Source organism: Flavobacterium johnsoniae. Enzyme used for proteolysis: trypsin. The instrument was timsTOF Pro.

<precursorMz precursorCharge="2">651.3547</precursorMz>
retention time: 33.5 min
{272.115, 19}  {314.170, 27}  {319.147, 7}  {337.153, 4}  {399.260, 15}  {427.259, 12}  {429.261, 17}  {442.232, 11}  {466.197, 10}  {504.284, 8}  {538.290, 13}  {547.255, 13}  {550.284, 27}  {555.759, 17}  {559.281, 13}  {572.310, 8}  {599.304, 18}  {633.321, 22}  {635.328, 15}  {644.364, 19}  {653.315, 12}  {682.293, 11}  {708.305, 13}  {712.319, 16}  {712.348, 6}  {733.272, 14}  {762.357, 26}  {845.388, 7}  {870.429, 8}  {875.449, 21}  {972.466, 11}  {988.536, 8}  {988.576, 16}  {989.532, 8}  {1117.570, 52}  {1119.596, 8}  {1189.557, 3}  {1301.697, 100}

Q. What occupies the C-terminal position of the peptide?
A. Lysine, symbol K.

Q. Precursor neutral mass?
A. Subtract 1.00728 from the m/z and multiply the result by 2: 1300.695 Da.

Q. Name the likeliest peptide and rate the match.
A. AIEILEENKDK
Confidence in the match: 99%

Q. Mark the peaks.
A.
- 504.284: y4
- 633.321: y5
- 762.357: y6
- 875.449: y7
- 988.536: y8
- 1117.570: y9
- 559.281: y9²⁺
- 314.170: b3
- 427.259: b4
- 550.284: y9-H2O²⁺
- 399.260: a4
- 1301.697: prec
- 989.532: y8 M+1

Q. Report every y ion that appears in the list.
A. y4, y5, y6, y7, y8 and y9.

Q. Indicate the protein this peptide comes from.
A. ATP-dependent zinc metalloprotease FtsH (ftsH, A5FGN4), residues 594 to 604.

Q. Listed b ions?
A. b3 and b4.